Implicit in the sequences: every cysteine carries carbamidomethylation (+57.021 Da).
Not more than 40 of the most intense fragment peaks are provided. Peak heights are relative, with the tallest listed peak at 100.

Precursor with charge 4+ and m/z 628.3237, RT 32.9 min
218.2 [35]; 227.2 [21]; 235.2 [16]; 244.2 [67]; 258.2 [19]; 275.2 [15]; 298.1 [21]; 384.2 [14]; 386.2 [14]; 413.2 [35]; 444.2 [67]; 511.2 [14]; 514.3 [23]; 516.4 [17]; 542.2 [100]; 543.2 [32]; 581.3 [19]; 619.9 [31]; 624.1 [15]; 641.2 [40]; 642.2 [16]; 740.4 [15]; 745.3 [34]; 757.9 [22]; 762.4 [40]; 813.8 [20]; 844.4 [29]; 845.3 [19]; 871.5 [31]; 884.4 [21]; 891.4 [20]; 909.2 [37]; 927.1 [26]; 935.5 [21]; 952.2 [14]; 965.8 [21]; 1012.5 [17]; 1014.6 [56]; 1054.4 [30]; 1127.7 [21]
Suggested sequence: RAGQEVQDISDRYGLQIHPEAK
Conf.: 0.99
Molecular formula: C107H172N34O36
Mass error: -0.7 ppm
Bond coverage: 11 of 21
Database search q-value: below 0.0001
Protein: Guanosine import ATP-binding protein NupO (nupO, O05253)
Taxon: Bacillus subtilis
Identified fragments: 542.2 b5, 444.2 y4, 641.2 b6, 909.2 b16++, 413.2 b4, 218.2 y2, 543.2 b5 isotope, 871.5 y15++, 514.3 a5, 757.9 y13++, 884.4 b8, 935.5 y8, 965.8 b17++, 813.8 y14++, 581.3 y5, 642.2 b6 isotope

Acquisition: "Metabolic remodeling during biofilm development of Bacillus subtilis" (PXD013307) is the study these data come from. The sample was prepared from Bacillus subtilis subsp. subtilis NCIB 3610 = ATCC 6051 = DSM 10. Sample details: strain: NCIB 3610; material: pellicle biofilm cells; time: 32 h. Enzyme used for proteolysis: trypsin. Spectra were acquired by HCD fragmentation. Expect fragment mass errors of up to 0.5 m/z.